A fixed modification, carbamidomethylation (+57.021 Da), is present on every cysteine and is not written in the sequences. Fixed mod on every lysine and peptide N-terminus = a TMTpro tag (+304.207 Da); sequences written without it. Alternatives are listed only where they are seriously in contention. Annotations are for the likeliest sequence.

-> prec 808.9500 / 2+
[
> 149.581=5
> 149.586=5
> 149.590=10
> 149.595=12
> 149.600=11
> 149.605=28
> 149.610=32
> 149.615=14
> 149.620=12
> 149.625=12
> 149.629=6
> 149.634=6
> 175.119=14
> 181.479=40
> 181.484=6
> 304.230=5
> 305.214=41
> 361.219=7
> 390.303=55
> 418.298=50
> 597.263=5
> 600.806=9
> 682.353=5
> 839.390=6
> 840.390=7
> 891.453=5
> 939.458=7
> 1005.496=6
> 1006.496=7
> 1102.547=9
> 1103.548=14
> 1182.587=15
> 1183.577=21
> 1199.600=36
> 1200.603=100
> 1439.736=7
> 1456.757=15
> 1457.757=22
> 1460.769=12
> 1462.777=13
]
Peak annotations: 175.119 -> y1 +R | 361.219 -> y3 +VS | 891.453 -> y8 | 1005.496 -> y9 +N | 1102.547 -> y10 +P | 1199.600 -> y11 +P | 418.298 -> b1 +I | 390.303 -> a1 | 597.263 -> internal PPNSSN | 305.214 -> intact tag | 1006.496 -> y9 isotope
Candidates, best first:
1) IPPNSSNLEVSR, 0.99
Chemical formula: C63[13C]7H118N18[15N]2O23; Calculated mass: 1615.8854 Da; Precursor error: +0.0 ppm; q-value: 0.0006; Organism: Mus musculus; Order taken from the database: S5-E9, V10-S11

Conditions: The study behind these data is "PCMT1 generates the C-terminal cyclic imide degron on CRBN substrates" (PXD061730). Organisms in this study: Homo sapiens and Mus musculus. The sample: run type: fraction series; material: hippocampus; tmt channels: wild type and Crbn knockout mice (4 each); fraction: 4. The protease used was trypsin. Acquisition: HCD on Orbitrap Eclipse.